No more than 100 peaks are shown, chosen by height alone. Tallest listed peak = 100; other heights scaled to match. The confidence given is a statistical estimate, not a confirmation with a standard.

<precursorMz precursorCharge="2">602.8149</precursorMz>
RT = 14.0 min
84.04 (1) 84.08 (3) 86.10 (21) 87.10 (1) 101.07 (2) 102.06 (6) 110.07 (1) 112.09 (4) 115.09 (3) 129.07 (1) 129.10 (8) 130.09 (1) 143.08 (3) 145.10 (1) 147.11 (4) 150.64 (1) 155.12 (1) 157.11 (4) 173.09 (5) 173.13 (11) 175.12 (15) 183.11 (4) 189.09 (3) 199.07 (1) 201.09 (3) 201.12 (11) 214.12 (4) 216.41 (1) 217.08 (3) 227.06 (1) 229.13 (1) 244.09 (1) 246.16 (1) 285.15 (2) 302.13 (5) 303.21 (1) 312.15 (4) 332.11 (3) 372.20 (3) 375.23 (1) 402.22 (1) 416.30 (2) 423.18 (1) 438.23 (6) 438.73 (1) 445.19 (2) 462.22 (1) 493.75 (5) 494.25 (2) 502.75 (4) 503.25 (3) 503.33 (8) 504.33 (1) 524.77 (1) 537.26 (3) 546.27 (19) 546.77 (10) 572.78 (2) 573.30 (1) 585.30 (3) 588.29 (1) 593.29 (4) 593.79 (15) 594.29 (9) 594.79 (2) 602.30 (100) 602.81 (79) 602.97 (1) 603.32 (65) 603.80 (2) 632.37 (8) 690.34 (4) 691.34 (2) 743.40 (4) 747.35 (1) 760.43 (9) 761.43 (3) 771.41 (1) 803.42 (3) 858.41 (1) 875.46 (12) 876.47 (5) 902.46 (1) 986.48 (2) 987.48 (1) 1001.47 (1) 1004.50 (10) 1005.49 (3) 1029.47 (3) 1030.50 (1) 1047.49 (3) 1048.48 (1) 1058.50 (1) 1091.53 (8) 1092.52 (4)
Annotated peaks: y1 (147.11); y2 (303.21); y3 (416.30); y4 (503.33); y5 (632.37); y6 (760.43); y7 (875.46); y7^2 (438.23); y8 (1004.50); y8^2 (502.75); y9 (1091.53); y9^2 (546.27); b2 (201.12); b4 (445.19); b9 (1058.50); y1-18 (129.10); y1-17 (130.09); y6-17 (743.40); y6-17^2 (372.20); y8-18 (986.48); y8-18^2 (493.75); y9-18^2 (537.26); b2-18 (183.11); b3-18 (312.15); a2 (173.13); prec^2 (602.81); int(SE-28) (189.09); int(SE-18) (199.07); int(SE) (217.08); int(DQ) (244.09); int(SED) (332.11); immonium E-18 (84.04); immonium K-17 (84.08); immonium L/I (86.10); immonium Q (101.07); immonium E (102.06); immonium R-17 (112.09); immonium L/I iso1 (87.10); y7^2 iso1 (438.73); y8-18^2 iso1 (494.25); y8^2 iso1 (503.25); y4 iso1 (504.33); y9^2 iso1 (546.77); y6 iso1 (761.43); y7 iso1 (876.47); y8-18 iso1 (987.48)
Call: LSEDQESLRK
Probability correct: 0.99
Formula: C49H85N15O20
Calculated monoisotopic mass: 1203.6095 Da
Error: +4.7 ppm
Share of listed intensity explained: 51%
Cleavages seen: 9 of 9
Taxon: Frankia alni
Order taken from the database: none

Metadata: The origin of the sample is Frankia alni ACN14a. Experimental condition: strain: ACN14a. Protease used: trypsin. For these measurements the instrument was Q Exactive.